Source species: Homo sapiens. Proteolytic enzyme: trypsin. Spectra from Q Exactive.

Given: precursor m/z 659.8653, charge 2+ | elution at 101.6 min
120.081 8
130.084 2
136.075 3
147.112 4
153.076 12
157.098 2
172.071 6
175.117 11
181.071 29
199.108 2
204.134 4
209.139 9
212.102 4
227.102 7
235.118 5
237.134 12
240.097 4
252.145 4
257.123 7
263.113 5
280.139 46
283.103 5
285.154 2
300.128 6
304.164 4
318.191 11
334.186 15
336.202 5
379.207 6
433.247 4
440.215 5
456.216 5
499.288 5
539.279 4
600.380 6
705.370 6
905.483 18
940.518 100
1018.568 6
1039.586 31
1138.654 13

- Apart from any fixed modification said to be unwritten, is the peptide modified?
  Yes. Present: carbamylation on the N-terminus.

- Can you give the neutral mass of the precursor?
  1317.716 Da, where the mass equals 2 times (m/z − 1.00728).

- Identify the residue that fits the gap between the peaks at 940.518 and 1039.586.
  A residue mass of 99.068, that of valine (V), matches the observed gap of 99.068.

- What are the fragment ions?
  175.117 (y1); 600.380 (y5); 940.518 (y8); 1039.586 (y9); 1138.654 (y10); 181.071 (b1); 280.139 (b2); 379.207 (b3); 153.076 (a1); 252.145 (a2); 212.102 (int(PN)); 440.215 (int(VPNE)); 539.279 (int(PNEVV))

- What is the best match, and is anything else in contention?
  {"(+43.01)-HVVPNEVVVQR": 0.85}

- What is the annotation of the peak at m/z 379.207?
  m/z 379.207 is identified as b3, representing the first 3 residues (HVV), charge 1+.